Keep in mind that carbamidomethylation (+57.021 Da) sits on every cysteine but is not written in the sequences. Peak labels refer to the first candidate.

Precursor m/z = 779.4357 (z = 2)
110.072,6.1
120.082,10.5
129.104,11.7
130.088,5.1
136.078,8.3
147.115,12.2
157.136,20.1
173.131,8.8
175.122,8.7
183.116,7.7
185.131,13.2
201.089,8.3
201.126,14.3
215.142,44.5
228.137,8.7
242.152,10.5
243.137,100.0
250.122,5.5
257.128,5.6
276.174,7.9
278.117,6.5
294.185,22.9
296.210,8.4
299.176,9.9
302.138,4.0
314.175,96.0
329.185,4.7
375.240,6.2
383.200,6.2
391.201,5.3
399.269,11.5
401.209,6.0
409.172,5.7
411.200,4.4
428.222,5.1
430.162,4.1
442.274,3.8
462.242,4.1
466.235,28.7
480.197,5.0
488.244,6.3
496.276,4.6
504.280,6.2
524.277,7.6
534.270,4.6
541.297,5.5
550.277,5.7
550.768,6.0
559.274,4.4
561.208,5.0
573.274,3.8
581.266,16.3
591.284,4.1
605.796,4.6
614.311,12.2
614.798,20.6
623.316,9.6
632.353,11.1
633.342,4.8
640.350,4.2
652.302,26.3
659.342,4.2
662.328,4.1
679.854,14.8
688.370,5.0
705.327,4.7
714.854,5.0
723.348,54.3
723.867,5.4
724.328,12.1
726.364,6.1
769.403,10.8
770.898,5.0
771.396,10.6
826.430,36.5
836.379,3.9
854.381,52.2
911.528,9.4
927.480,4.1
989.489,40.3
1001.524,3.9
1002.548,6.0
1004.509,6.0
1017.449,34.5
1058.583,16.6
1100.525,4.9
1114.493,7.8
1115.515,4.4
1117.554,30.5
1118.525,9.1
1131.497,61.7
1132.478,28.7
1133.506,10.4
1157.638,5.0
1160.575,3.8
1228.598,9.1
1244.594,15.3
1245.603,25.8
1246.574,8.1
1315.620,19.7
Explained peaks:
imm. H	110.07
imm. F	120.08
a2	173.13
y1	175.12
b2-18	183.12
b2	201.13
b4-18	383.20
b4	401.21
y5	541.30
y6	640.35
y9	911.53
y10	1058.58
y11	1157.64
Likeliest peptide: VTEAVFSALVTGHAR, 25% or something else, 75%
Observed mass: 1556.857 Da

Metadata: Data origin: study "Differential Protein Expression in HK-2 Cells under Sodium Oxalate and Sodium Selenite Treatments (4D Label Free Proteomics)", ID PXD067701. The biological source of the sample is Homo sapiens. Sample conditions: strain: HK-2; material: cells; treatment: sodium oxalate. Digest: trypsin. MS/MS on Q Exactive, fragmentation by HCD.